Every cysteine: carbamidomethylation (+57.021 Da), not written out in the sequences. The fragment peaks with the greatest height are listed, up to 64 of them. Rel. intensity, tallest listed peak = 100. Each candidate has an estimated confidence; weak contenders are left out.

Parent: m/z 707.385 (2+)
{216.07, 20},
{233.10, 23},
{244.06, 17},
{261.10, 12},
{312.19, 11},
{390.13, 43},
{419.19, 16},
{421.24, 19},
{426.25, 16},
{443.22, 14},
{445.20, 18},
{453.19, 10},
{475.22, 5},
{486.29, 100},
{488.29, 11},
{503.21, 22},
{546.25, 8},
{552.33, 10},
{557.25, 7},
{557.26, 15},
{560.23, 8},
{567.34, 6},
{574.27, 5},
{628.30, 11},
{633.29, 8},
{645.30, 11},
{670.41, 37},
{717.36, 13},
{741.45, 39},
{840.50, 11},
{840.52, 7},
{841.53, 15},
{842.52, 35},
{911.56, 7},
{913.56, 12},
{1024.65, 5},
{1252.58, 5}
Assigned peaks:
486.29: y_4
670.41: y_6
741.45: y_7
840.52: y_8
911.56: y_9
1024.65: y_10
261.10: b_2
390.13: b_3
503.21: b_4
233.10: a_2
475.22: a_4
443.22: internal EELA
Best match: MEELAVAAIPELK
Match confidence: 99%
Theoretical neutral mass: 1412.7585 Da
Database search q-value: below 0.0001
Protein match: Uncharacterized protein (SAMN05444388_102208, A0A1M5IQ77)

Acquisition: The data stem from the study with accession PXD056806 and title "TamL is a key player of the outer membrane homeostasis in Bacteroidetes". The sample was prepared from Flavobacterium johnsoniae. Sample conditions: medium: CYE medium. Proteins were proteolysed with trypsin. Data were collected on timsTOF Pro.